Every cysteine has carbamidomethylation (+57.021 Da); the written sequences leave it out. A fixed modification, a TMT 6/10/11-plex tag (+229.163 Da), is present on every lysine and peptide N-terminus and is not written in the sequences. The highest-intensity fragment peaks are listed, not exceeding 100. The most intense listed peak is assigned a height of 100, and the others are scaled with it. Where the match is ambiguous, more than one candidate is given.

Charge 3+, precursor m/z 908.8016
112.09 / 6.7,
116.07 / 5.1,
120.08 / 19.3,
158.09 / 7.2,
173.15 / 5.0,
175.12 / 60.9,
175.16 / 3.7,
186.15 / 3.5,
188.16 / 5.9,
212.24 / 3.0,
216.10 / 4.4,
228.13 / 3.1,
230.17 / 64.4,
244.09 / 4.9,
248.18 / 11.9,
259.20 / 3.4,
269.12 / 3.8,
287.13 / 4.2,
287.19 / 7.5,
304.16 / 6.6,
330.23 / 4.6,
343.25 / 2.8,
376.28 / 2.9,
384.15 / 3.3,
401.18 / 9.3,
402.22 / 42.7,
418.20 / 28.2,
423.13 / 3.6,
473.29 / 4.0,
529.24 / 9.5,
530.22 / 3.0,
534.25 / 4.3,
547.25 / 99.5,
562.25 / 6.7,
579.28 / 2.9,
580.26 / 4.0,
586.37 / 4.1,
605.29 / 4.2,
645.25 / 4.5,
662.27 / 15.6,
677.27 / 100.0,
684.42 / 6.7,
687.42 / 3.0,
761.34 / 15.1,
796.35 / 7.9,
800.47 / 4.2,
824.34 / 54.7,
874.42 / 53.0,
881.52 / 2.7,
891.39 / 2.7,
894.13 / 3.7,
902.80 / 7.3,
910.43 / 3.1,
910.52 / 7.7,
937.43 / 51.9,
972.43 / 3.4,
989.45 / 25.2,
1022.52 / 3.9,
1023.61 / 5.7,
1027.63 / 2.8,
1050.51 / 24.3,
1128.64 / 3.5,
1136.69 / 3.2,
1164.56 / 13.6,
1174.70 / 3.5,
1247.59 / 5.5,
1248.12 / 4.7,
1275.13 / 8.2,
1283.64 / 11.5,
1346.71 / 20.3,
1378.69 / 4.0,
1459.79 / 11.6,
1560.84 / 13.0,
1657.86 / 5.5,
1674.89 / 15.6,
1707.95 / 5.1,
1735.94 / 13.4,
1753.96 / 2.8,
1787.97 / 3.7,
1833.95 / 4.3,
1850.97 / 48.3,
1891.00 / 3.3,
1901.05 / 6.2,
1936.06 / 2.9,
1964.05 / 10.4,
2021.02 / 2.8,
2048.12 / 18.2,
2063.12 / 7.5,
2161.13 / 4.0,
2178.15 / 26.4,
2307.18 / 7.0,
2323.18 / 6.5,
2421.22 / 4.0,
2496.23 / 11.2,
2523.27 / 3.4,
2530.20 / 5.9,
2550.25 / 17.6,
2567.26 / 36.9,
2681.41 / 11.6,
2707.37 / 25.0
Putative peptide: GDCDFLLNTLKDIVDENER, 0.99
PTMs: only the fixed ones
Theoretical neutral mass: 2723.3842 Da
Error: -0.4 ppm
Share of listed intensity explained: 80%
Stretches of unproven order: none
Peak identities: 175.12 is y1, 304.16 is y2, 418.20 is y3, 547.25 is y4, 662.27 is y5, 761.34 is y6, 874.42 is y7, 989.45 is y8, 1346.71 is y9, 1459.79 is y10, 1560.84 is y11, 1674.89 is y12, 1787.97 is y13, 1901.05 is y14, 2048.12 is y15, 2323.18 is y17, 287.19 is b1, 402.22 is b2, 562.25 is b3, 677.27 is b4, 824.34 is b5, 937.43 is b6, 1050.51 is b7, 1164.56 is b8, 1378.69 is b10, 1735.94 is b11, 1850.97 is b12, 1964.05 is b13, 2063.12 is b14, 2178.15 is b15, 2307.18 is b16, 2421.22 is b17, 158.09 is y1-NH3, 287.13 is y2-NH3, 401.18 is y3-NH3, 529.24 is y4-H2O, 530.22 is y4-NH3, 645.25 is y5-NH3, 972.43 is y8-NH3, 1657.86 is y12-NH3, 1247.59 is b9-H2O, 1833.95 is b12-NH3, 2161.13 is b15-NH3, 259.20 is a1, 534.25 is a3, 796.35 is a5, 1022.52 is a7, 1707.95 is a11, 1936.06 is a13, 902.80 is precursor-H2O(3+), 216.10 is NT internal, 228.13 is LN internal, 244.09 is EN internal, 423.13 is CDF internal, 473.29 is KD internal, 586.37 is LKD internal, 687.42 is TLKD internal, 112.09 is imm R-NH3, 120.08 is imm F, 230.17 is cleaved tag

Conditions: This one is from Staphylococcus aureus. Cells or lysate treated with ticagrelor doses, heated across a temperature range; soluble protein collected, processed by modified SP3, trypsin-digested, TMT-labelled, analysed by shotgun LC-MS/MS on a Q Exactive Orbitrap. Recorded for this sample: tmt mix: ticagrelor doses and temperatures (2D thermal proteome profiling). Protease used: trypsin. The measurements were made on Q Exactive.